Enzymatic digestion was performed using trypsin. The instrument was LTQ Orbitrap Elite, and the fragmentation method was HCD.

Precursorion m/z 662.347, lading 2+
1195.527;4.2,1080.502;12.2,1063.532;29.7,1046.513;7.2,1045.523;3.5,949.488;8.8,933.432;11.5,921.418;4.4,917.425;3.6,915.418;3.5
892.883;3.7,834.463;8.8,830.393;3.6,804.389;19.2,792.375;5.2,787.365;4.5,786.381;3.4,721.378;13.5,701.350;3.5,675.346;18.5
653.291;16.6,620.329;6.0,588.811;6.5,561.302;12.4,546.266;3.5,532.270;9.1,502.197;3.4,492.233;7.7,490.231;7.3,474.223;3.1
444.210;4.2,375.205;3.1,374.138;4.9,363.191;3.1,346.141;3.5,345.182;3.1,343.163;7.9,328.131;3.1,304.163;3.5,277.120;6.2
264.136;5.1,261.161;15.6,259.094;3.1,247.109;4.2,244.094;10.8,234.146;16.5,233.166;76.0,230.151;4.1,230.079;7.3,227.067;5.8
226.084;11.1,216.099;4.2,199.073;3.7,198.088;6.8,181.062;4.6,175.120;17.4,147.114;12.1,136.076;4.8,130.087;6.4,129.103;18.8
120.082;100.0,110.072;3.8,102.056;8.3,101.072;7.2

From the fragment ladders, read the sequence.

Precursor neutral mass is 1322.679 Da (m/z 662.347, charge state 2+).

y series | from C-terminus | start H2O + H+ (19.018):
y1 147.114: +128.096 = K
y2 234.146: +87.032 = S
y3 363.191: +129.045 = E
y4 492.233: +129.042 = E
y5 620.329: +128.096 = K
y6 721.378: +101.049 = T
y7 834.463: +113.085 = L/I
y8 949.488: +115.025 = D
y9 1063.532: +114.044 = N
What remains between the final y ion and the whole peptide (MH+)? 260.15 = a gap that could be F + L/I

b ladder from the N-terminus, baseline proton = 1.007:
b2 261.161: +260.154 = a gap that could be F + L/I
b3 375.205: +114.044 = N
b4 490.231: +115.026 = D

Combined: [260.154 Da]NDLTKEESK. These steps give only the mass of each gap. L stands for leucine or isoleucine, which have the same mass.

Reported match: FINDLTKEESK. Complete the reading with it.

260.154 Da is FI, whose residues add up to 260.152.
Total: 1322.672 Da calculated, 1322.679 Da from the precursor.

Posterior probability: 99%
Ions assigned: 120.082 [imm(F)] | 233.166 [a2] | 1063.532 [y9] | 129.103 [y1-H2O] | 234.146 [y2] | 261.161 [b2] | 721.378 [y6] | 147.114 [y1] | 532.270 [y9²⁺] | 834.463 [y7] | 949.488 [y8] | 102.056 [imm(E)] | 343.163 [int IND] | 492.233 [y4] | 490.231 [b4] | 230.079 [int ND] | 1046.513 [y9-NH3] | 588.811 [y10²⁺] | 130.087 [y1-NH3] | 620.329 [y5] | 444.210 [int NDLT] | 230.151 [int TK] | 1045.523 [y9-H2O] | 363.191 [y3] | 259.094 [int EE] | 375.205 [b3] | 345.182 [y3-H2O] | 474.223 [y4-H2O]